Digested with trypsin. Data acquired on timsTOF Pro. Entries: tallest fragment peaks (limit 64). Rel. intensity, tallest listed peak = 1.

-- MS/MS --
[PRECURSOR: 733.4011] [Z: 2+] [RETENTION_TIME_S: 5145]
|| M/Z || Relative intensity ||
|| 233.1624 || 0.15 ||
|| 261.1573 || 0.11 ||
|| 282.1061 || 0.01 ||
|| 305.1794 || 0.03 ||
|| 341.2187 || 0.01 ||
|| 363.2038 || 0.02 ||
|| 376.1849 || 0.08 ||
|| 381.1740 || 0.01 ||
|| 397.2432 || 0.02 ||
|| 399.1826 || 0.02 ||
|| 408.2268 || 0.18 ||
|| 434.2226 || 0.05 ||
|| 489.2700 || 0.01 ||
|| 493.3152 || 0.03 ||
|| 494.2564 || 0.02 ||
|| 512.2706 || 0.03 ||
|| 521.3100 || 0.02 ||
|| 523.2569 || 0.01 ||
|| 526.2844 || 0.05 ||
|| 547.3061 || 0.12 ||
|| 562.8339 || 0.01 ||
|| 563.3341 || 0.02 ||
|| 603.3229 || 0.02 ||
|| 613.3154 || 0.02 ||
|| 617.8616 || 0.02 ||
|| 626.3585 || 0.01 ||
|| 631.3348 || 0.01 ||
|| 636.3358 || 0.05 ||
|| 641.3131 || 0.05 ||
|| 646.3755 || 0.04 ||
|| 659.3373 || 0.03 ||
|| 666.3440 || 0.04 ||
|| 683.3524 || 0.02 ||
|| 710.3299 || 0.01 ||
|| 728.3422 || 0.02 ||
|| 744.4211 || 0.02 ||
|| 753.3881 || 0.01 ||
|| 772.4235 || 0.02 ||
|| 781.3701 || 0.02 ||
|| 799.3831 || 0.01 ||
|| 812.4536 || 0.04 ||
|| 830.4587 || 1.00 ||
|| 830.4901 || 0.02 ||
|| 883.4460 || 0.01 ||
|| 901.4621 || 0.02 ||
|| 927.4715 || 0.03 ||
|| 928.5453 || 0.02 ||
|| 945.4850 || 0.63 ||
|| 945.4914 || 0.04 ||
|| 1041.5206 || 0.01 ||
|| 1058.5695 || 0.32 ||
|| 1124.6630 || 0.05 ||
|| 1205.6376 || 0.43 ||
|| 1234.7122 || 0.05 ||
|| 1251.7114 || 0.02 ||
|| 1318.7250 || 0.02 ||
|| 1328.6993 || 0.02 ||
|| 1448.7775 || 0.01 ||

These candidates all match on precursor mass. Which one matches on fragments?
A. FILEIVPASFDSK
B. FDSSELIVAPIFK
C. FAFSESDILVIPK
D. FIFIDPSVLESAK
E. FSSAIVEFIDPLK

D, which is FIFIDPSVLESAK.

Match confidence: 0.99
Peak identities:
y8: 830.46
y11: 1205.64
y10: 1058.57
b3: 408.23
a2: 233.16
y5: 547.31
b2: 261.16
internal-FID: 376.18
y4: 434.22
b5: 636.34
internal-PSVLE: 526.28
y9: 945.49
y8-H2O: 812.45
y6: 646.38
y3: 305.18
y9-H2O: 927.47
a4: 493.32
internal-PSVLES: 613.32
y11++: 603.32
y12: 1318.73
b4: 521.31
internal-PSVL: 397.24
internal-IFID: 489.27